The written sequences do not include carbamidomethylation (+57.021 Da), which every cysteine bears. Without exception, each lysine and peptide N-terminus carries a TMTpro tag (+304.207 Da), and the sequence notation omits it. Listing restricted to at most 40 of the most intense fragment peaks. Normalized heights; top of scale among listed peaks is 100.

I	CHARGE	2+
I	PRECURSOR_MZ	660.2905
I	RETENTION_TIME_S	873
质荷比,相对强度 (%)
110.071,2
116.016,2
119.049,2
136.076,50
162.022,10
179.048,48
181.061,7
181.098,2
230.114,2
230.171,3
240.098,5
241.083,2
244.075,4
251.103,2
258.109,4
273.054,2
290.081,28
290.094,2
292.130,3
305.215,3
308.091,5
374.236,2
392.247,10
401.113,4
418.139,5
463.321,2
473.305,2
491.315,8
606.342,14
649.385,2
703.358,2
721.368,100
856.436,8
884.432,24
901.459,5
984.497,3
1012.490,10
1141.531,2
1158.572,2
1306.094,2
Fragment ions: 179.048 is y1; 308.091 is y2; 392.247 is b1; 491.315 is b2; 606.342 is b3; 721.368 is b4; 884.432 is b5; 1012.490 is b6; 1141.531 is b7; 290.081 is y2-H2O; 418.139 is y3-H2O; 473.305 is b2-H2O; 703.358 is b4-H2O; 463.321 is a2; 856.436 is a5; 984.497 is a6; 230.114 is internal QE-CO; 240.098 is internal QE-H2O; 258.109 is internal QE; 292.130 is internal YQ; 136.076 is imm. Y; 305.215 is tag ion
Proposed peptide: SVDDYQEC (confident, 99%)
Modifications: only the fixed ones
Chemical formula: C48[13C]7H83N11[15N]2O22S
Calculated monoisotopic mass: 1318.5672 Da
Mass error: -0.6 ppm
Matched intensity: 86%
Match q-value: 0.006
Protein: Serotransferrin (TF, Q29443)
Protein positions: 257-264
Taxon: Bos taurus
Cleavage: one end was not made by the enzyme
Residues the ladder does not order: none

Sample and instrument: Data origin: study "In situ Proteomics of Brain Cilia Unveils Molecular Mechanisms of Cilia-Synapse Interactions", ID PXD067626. Origin (species): Mus musculus. Sample conditions: extract: streptavidin-enriched biotinylated proteins; fraction: fraction 1. Proteins were subjected to digestion with trypsin. Ion dissociation was performed by HCD.